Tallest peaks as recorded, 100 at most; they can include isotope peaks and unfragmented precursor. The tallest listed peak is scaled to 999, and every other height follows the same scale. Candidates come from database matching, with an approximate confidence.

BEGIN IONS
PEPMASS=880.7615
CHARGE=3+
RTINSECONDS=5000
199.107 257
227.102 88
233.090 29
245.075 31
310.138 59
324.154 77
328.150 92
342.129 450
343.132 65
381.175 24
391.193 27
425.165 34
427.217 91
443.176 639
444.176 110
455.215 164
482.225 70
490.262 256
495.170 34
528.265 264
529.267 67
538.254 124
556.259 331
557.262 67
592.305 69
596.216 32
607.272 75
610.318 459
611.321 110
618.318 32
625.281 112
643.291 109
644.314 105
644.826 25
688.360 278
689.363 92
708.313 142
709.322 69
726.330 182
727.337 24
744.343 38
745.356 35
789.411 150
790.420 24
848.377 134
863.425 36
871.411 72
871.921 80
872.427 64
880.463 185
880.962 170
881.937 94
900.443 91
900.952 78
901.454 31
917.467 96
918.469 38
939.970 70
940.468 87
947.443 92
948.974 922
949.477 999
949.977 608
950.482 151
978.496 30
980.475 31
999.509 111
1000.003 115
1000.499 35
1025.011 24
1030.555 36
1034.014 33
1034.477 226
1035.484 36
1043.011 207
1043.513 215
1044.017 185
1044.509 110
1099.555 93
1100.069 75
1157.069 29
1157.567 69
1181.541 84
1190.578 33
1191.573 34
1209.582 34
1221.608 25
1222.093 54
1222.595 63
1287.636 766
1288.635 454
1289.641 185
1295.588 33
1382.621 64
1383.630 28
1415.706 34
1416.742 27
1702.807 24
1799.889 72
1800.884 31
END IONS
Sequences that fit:
* TPEDISTPPEGTKPC[Carbamidomethyl]LQTPVTSER [99%]
Modifications: carbamidomethylation on C15
Formula: C111H182N30O42S
Precursor error: -4.6 ppm
Bonds covered: 15 of 23
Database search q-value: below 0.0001
From protein: Ankyrin-2 (Ank2, Q8C8R3)
Residues: 3739-3762
Protein's organism: Mus musculus
Measured neutral mass: 2639.263 Da
Residues whose order the peaks leave open: T1-P2, P9-T12, P19-T21, S22-R24
Identified fragments: b2 199.107, int PE 227.102, int ED 245.075, b3-H2O 310.138, int PPE 324.154, b3 328.150, int PED 342.129, int PED isotope 343.132, int PPEG 381.175, y3 391.193, b4-H2O 425.165, b4 443.176, b4 isotope 444.176, int PEDI 455.215, int PPEGT 482.225, a5 528.265, a5 isotope 529.267, b5-H2O 538.254, b5 556.259, b5 isotope 557.262, int PPEGTK 610.318, int PPEGTK isotope 611.321, b6-H2O 625.281, b6 643.291, y11++ 644.314, y6 688.360, y6 isotope 689.363, b7-H2O 726.330, b7-H2O isotope 727.337, b7 744.343, y7 789.411, y7 isotope 790.420, y16++ 900.443, y16++ isotope 900.952, y16++ 2nd isotope 901.454, y8 917.467, y8 isotope 918.469, y17-H2O++ 939.970, y17-H2O++ isotope 940.468, y17++ 948.974, y17++ isotope 949.477, y17++ 2nd isotope 949.977, y17++ 3rd isotope 950.482, y18++ 999.509, y18++ isotope 1000.003, y18++ 2nd isotope 1000.499, y9 1030.555, y19-H2O++ 1034.014, y19++ 1043.011, y19++ isotope 1043.513, y19++ 2nd isotope 1044.017, y20++ 1099.555, y21++ 1157.069, y21++ isotope 1157.567, y10 1190.578, y10 isotope 1191.573, y22++ 1221.608, y11 1287.636, y11 isotope 1288.635, y11 2nd isotope 1289.641, y12 1415.706, y16 1799.889, y16 isotope 1800.884

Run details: Taxonomy: Mus musculus. Conditions of this sample: material: whole brain lysate immunoprecipitate; treatment: anti-Gαo IP, GTPγS; dose: 100 µM nucleotide; extract: gel plug in-gel tryptic digest. Protease: trypsin. Run on Q Exactive Plus.